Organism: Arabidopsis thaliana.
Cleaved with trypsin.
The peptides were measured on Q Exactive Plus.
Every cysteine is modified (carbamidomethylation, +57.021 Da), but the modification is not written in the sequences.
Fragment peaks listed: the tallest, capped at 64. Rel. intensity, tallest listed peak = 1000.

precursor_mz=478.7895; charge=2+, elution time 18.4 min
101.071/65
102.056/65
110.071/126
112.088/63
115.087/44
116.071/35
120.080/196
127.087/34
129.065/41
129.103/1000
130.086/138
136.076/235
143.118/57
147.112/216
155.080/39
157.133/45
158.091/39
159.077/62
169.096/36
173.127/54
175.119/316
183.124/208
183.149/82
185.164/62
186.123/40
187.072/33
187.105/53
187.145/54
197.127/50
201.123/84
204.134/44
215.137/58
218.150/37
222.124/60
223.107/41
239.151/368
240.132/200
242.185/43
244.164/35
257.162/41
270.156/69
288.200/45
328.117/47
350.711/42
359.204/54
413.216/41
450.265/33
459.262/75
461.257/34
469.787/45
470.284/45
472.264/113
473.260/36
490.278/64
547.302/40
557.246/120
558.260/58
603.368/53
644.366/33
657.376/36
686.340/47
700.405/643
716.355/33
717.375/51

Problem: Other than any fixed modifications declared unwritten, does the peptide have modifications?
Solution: Yes. To report: oxidation on W5.

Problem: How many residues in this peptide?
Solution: The peptide is 7 residues long.

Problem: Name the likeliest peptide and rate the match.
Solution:
1. QKPIW(ox)LR: 0.90

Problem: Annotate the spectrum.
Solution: a1 101.071 | imm R-17 112.088 | y1-17 158.091 | y1 175.119 | b2-18 239.151 | b2-17 240.132 | b2 257.162 | y2 288.200 | y5^2+ 350.711 | internal-PIW(ox) 413.216 | p-18^2+ 469.787 | y3-18 472.264 | y3 490.278 | y4 603.368

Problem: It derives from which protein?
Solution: Heat shock protein 90-1 (HSP90-1, P27323), residues 265 to 271; it is shared, with other genes numbering 3.

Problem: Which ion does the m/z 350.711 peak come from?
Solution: The annotation at m/z 350.711 is y5^2+, which stands for the last 5 residues (PIWLR), charge 2+.